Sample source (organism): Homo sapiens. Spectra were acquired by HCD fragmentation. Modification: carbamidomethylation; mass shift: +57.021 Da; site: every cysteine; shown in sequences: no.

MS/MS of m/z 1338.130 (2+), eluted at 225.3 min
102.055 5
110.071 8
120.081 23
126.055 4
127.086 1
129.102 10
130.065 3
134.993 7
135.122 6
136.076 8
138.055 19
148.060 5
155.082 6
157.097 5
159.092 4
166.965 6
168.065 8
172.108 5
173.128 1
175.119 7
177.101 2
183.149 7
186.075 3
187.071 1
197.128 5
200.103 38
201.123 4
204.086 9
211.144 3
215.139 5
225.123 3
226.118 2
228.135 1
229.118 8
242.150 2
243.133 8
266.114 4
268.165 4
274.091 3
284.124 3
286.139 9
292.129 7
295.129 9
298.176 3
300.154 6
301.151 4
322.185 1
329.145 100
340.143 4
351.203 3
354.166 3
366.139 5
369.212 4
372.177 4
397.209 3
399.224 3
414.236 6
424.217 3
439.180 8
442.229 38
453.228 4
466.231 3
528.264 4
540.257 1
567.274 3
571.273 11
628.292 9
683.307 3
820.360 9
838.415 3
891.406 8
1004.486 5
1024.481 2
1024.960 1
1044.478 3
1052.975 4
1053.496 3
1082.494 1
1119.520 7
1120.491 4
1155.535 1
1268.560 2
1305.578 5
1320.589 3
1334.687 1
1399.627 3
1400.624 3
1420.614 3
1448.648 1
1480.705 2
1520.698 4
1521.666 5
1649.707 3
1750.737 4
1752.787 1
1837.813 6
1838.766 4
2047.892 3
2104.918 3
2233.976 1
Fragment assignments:
102.055 Imm-E
110.071 Imm-H
120.081 Imm-F
127.086 int(GP-CO)
148.060 y1
155.082 int(GP)
159.092 Imm-W
172.108 a2
173.128 int(LS-CO)
183.149 int(PL-CO)
187.071 int(EG)
200.103 b2
201.123 int(LS)
211.144 int(PL)
215.139 int(EI-CO)
225.123 int(EI-H2O)
229.118 int(VE)
243.133 int(EI)
266.114 int(EGP-H2O)
268.165 int(GPL)
284.124 int(EGP)
292.129 int(SGF)
295.129 y2
298.176 int(PLS)
300.154 int(IEG)
301.151 a3
322.185 int(IAH)
329.145 b3
340.143 int(AHM)
354.166 int(EIE-H2O)
372.177 int(EIE)
397.209 int(IEGP)
399.224 int(PLST)
414.236 a4
424.217 b4-H2O
439.180 y4
442.229 b4
453.228 int(IAHM)
528.264 int(PLSTE)
571.273 b5
628.292 b6
683.307 y6
820.360 y7
838.415 b8
891.406 y8
1004.486 y9
1024.481 y18^2
1044.478 y19-NH3^2
1052.975 y19^2
1053.496 b19-H2O^2
1119.520 y10
1155.535 b11
1305.578 y11
1520.698 y13
1649.707 y14
1837.813 y16
2233.976 y20
Assignment: (+43.01)-GVEIEGPLSTETNWDIAHMISGFE
Match probability: 90%
Other contenders: none
Modified residues: carbamylation on the N-terminus; Elemental formula: C117H175N29O41S; Backbone bonds with an ion: 17 of 23; Organism: Homo sapiens; Order not fixed by the main ion series: G1-V2, P7-L8, S9-T10, T12-N13, M19-I20, S21-G22